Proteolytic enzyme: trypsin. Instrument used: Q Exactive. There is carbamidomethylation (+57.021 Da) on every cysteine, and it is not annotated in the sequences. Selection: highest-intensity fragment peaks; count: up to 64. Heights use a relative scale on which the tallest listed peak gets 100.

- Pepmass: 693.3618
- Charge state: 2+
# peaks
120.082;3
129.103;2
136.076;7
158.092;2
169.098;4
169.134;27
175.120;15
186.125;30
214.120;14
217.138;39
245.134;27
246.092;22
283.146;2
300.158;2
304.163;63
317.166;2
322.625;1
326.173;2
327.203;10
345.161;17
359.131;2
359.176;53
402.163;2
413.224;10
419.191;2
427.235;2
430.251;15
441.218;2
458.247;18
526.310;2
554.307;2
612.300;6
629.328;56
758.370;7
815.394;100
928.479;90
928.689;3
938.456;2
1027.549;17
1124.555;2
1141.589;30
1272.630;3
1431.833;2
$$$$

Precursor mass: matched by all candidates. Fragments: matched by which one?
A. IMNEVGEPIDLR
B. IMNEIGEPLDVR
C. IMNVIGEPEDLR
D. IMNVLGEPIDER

Answer: D

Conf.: confident, 99%
Annotation:
| m/z | ion |
|---|---|
| 158.092 | y1-NH3 |
| 175.120 | y1 |
| 186.125 | NV-CO internal |
| 214.120 | NV internal |
| 217.138 | a2 |
| 245.134 | b2 |
| 246.092 | MN internal |
| 300.158 | LGE internal |
| 304.163 | y2 |
| 326.173 | PID internal |
| 327.203 | NVL internal |
| 345.161 | MNV internal |
| 359.176 | b3 |
| 402.163 | y3-NH3 |
| 419.191 | y3 |
| 430.251 | a4 |
| 441.218 | b4-NH3 |
| 458.247 | b4 |
| 554.307 | b5-NH3 |
| 612.300 | y5-NH3 |
| 629.328 | y5 |
| 758.370 | y6 |
| 815.394 | y7 |
| 928.479 | y8 |
| 1027.549 | y9 |
| 1124.555 | y10-NH3 |
| 1141.589 | y10 |
| 1272.630 | y11 |